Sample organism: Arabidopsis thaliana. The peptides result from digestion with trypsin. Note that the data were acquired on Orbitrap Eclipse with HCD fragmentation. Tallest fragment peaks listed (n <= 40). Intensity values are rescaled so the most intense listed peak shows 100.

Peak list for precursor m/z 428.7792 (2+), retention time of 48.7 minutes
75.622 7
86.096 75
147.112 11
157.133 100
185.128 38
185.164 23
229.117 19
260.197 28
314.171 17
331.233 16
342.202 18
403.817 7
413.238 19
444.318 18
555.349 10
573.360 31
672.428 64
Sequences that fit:
1. ALVELALK (confidence 99%)
Formula: C40H73N9O11; Calculated mass: 855.5430 Da; Precursor mass error: +1.0 ppm; Bonds covered: 6 of 7; Residues the ladder does not order: A1-L2
Fragment matches: 86.096 -> Imm-L/I | 147.112 -> y1+ | 157.133 -> a2+ | 185.128 -> b2+ | 229.117 -> VE internal | 260.197 -> y2+ | 314.171 -> ELA internal | 331.233 -> y3+ | 342.202 -> LVE internal | 413.238 -> b4+ | 444.318 -> y4+ | 555.349 -> y5-H2O+ | 573.360 -> y5+ | 672.428 -> y6+